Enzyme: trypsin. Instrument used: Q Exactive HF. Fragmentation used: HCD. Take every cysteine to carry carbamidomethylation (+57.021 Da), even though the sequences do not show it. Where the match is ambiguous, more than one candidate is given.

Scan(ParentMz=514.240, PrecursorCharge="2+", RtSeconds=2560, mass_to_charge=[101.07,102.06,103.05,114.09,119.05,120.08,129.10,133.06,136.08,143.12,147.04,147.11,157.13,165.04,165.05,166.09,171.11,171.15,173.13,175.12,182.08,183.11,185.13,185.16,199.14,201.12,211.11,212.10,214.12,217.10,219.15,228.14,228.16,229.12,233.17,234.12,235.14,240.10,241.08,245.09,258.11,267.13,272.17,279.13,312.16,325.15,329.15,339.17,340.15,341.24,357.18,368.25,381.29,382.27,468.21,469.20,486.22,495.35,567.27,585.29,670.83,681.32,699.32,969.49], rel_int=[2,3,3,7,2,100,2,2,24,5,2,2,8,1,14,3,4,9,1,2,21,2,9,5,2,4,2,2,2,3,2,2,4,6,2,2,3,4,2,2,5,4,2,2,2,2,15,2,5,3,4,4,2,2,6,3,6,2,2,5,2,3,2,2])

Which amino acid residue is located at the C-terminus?
Residue: tyrosine (Y).

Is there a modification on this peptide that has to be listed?
No, nothing to report.

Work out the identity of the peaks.
101.07 (a1+), 102.06 (imm E), 120.08 (imm F), 136.08 (imm Y), 182.08 (y1+), 201.12 (EV-CO internal), 211.11 (EV-H2O internal), 214.12 (VN internal), 229.12 (EV internal), 240.10 (b2-H2O+), 241.08 (b2-NH3+), 258.11 (b2+), 329.15 (y2+), 339.17 (b3-H2O+), 340.15 (b3-NH3+), 357.18 (b3+), 468.21 (b4-H2O+), 469.20 (b4-NH3+), 486.22 (b4+), 567.27 (b5-H2O+), 585.29 (b5+), 681.32 (b6-H2O+)

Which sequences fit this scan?
QEVEVNFY, almost certain, 99%

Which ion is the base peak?
At m/z 120.08 the ion is imm F, which denotes the immonium ion of phenylalanine.

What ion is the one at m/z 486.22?
Identity of m/z 486.22: b4+ - the first 4 residues (QEVE), charge 1+.